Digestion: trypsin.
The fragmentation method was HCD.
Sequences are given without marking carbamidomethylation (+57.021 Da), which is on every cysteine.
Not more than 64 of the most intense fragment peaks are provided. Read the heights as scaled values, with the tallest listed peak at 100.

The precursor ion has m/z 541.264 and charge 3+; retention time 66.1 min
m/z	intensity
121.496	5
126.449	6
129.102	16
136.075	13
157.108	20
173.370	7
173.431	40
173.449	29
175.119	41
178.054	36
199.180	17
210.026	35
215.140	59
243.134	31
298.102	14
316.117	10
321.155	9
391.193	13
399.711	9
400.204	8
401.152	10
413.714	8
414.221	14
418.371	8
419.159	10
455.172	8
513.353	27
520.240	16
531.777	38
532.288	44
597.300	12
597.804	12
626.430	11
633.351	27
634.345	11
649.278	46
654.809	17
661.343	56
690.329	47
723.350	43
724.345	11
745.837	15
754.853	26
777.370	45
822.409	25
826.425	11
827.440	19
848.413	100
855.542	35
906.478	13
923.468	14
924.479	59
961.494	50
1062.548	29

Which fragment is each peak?
y1 175.119
y3 391.193
y4 520.240
y5 649.278
y6 777.370
y7 848.413
y8 961.494
y9 1062.548
y9^2+ 531.777
y10^2+ 597.300
y11^2+ 654.809
y12^2+ 690.329
y13^2+ 754.853
b2 243.134
b13^2+ 724.345
y1-H2O 157.108
y13-H2O^2+ 745.837
a2 215.140
internal-EAD-H2O 298.102
internal-EAD 316.117
internal-ADMT 419.159
y10^2+ 13C 597.804

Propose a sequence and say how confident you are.
LEADMTLAKEESER [high]